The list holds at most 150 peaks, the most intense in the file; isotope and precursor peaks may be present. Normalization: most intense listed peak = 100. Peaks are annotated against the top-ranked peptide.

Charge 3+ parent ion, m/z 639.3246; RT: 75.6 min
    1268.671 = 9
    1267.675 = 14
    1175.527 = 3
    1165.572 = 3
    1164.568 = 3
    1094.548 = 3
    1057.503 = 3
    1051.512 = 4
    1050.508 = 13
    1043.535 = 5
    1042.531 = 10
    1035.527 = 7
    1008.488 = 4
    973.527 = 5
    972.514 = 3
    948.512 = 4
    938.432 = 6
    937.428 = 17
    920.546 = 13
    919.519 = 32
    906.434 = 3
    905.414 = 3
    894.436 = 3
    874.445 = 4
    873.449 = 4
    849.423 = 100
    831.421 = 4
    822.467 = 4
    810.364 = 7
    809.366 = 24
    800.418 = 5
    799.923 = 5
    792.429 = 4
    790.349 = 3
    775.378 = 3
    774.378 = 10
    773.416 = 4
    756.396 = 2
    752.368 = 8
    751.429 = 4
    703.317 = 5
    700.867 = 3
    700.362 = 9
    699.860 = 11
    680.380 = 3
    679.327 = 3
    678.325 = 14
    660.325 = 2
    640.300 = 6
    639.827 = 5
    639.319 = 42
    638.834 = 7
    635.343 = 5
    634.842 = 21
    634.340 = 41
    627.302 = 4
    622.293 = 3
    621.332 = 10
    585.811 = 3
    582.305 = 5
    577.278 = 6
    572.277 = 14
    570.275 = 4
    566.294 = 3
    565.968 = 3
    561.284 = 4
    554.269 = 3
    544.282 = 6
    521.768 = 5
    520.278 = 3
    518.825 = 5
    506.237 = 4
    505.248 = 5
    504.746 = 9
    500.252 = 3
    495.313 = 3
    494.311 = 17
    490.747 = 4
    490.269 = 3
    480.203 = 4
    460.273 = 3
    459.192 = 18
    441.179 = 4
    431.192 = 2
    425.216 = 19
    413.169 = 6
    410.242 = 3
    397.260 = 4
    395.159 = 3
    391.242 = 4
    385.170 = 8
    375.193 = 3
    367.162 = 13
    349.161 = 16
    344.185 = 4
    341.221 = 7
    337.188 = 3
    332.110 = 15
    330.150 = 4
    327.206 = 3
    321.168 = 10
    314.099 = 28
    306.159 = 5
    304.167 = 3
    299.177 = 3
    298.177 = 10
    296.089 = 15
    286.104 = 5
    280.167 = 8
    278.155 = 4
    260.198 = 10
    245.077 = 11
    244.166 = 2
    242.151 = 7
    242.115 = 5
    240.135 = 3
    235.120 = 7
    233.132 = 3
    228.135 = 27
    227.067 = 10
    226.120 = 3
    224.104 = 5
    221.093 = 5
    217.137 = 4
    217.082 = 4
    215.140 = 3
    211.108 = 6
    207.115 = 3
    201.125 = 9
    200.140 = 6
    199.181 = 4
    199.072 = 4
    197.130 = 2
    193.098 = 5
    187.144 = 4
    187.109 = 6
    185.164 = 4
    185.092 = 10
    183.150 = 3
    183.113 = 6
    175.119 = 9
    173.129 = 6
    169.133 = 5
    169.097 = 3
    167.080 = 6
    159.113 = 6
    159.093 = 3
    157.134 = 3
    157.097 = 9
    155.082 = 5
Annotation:
| m/z | ion |
|---|---|
| 260.198 | y2 |
| 397.260 | y3 |
| 494.311 | y4 |
| 751.429 | y6 |
| 822.467 | y7 |
| 919.519 | y8 |
| 585.811 | y11++ |
| 1267.675 | y12 |
| 634.340 | y12++ |
| 699.860 | y13++ |
| 756.396 | y14++ |
| 799.923 | y15++ |
| 565.968 | y16+++ |
| 221.093 | b2 |
| 520.278 | y9-NH3++ |
| 500.252 | b5-H2O |
| 193.098 | a2 |
| 159.093 | imm W |
| 495.313 | y4 M+1 |
| 634.842 | y12++ M+1 |
| 635.343 | y12++ M+2 |
| 700.362 | y13++ M+1 |
| 700.867 | y13++ M+2 |
| 800.418 | y15++ M+1 |
| 1268.671 | y12 M+1 |
Call: YGPSLMPGGHPAAWPHIK (high, 99%)
Modifications: none
Theoretical neutral mass: 1914.9563 Da
Precursor mass error: -2.3 ppm
Intensity explained: 20%
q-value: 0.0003
Protein: 6-phosphogluconate dehydrogenase, decarboxylating (733113, Q1HPX8)
Residues: 139-156
Taxon: Bombyx mori
Observed mass: 1914.952 Da
Stretches of unproven order: Y1-G2, G8-H10, A13-W14, I17-K18
Apparently also in the isolation window: EDSVPMTEIMK, charge 2, m/z 640.30; its peaks: b2 245.077, y2 278.155, b3 332.110, y3 391.242, y5 621.332, y6 752.368, y7 849.423, y9 1035.527

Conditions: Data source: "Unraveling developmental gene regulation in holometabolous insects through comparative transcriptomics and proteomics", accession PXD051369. Biological source: Bombyx mori. Recorded for this sample: material: whole animal; time: pupa, day 3 post-pupation; stage: pupa. Cleaved with trypsin. The peptide ions were fragmented by HCD; the mass spectrometer was Orbitrap Exploris 480.